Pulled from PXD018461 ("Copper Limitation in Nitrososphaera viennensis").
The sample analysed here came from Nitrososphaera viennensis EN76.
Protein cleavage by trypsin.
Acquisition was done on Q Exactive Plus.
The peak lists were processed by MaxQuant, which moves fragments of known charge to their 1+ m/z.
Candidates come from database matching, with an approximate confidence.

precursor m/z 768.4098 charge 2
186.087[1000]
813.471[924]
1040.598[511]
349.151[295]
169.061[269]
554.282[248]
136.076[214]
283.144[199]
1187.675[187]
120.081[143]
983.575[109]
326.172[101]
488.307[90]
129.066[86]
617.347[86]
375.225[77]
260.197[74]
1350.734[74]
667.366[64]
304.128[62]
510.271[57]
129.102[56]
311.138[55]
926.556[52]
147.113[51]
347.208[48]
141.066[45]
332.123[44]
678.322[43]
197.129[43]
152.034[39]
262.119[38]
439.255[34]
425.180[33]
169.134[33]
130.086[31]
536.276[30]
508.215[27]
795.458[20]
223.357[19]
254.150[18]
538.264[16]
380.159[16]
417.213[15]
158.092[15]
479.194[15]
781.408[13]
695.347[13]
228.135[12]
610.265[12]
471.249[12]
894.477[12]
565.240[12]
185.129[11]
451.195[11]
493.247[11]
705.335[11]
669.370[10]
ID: GQYFGGIPVELDLK 0.99
Mods: none
Intensity explained: 89%
Bond coverage: 11 of 13
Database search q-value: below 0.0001
Observed mass: 1534.805 Da
Peak annotations:
- b(2), 186.087
- y(7), 813.471
- y(10), 1040.598
- b(3), 349.151
- b(2)-NH3, 169.061
- int PVELD, 554.282
- immonium Y, 136.076
- int YF-CO, 283.144
- y(11), 1187.675
- immonium F, 120.081
- y(9), 983.575
- int PVE, 326.172
- y(4), 488.307
- y(5), 617.347
- y(3), 375.225
- y(2), 260.197
- y(12), 1350.734
- int PVELDL, 667.366
- y(1)-H2O, 129.102
- int YF, 311.138
- y(8), 926.556
- y(1), 147.113
- b(3)-NH3, 332.123
- int PV, 197.129
- int FGG, 262.119
- int IPVE, 439.255
- int YFGG, 425.180
- int PV-CO, 169.134
- y(1)-NH3, 130.086
- y(7)-H2O, 795.458
- a(2), 158.092
- b(4)-NH3, 479.194
- int GGI, 228.135
- b(6), 610.265
- b(7)-H2O, 705.335